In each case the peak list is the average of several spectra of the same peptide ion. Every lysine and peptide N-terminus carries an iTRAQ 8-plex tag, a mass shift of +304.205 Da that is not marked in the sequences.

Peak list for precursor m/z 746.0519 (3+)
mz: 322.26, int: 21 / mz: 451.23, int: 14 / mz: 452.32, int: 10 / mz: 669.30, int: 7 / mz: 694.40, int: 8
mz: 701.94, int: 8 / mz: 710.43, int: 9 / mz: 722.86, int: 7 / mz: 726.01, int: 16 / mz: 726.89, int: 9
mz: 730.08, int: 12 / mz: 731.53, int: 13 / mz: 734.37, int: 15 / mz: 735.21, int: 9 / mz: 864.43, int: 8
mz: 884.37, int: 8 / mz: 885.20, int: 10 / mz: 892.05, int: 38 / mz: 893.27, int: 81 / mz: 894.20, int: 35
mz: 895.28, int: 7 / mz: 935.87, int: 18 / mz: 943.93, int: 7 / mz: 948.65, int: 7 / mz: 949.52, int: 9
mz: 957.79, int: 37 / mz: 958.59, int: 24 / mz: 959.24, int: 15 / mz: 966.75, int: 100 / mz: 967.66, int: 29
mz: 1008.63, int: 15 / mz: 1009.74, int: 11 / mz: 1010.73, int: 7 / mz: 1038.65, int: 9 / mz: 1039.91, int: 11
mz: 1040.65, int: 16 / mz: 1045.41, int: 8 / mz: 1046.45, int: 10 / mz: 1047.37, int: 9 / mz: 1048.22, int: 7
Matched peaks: 322.26 = y2 | 451.23 = y3 | 694.40 = y11++ | 722.86 = y12++ | 864.43 = y15++ | 893.27 = y16++ | 948.65 = b7 | 957.79 = b15++
Candidate: FGLAVGVHNEEGRDEFR
Match probability: 0.90
Not ruled out: none
PTMs: only the fixed ones | Calculated mass: 2235.1339 Da | Bonds covered: 7 of 16

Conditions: Origin (species): Arabidopsis thaliana. Fragmentation technique: CID. Fragment tolerance: 0.5 m/z.